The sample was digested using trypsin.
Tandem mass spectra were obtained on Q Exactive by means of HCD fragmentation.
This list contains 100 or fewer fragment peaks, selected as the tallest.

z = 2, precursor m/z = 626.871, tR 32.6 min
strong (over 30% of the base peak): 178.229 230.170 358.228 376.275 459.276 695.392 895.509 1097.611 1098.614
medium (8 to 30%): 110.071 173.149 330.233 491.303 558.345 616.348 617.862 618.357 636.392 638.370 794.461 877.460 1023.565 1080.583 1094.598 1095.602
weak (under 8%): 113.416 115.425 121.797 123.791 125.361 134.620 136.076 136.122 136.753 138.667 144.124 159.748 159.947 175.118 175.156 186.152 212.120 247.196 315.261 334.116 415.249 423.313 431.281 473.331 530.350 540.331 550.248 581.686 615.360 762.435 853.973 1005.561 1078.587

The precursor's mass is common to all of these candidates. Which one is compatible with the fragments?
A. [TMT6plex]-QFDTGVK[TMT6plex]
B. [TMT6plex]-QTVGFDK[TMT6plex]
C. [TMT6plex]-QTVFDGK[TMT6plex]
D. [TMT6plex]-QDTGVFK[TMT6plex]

Candidate B, [TMT6plex]-QTVGFDK[TMT6plex].

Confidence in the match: 0.99
Peak annotations: 230.170 cleaved tag | 330.233 a1+ | 358.228 b1+ | 376.275 y1+ | 431.281 a2+ | 459.276 b2+ | 491.303 y2+ | 530.350 a3+ | 540.331 b3-H2O+ | 558.345 b3+ | 615.360 b4+ | 617.862 prec-H2O++ | 618.357 prec-NH3++ | 638.370 y3+ | 695.392 y4+ | 762.435 b5+ | 794.461 y5+ | 877.460 b6+ | 895.509 y6+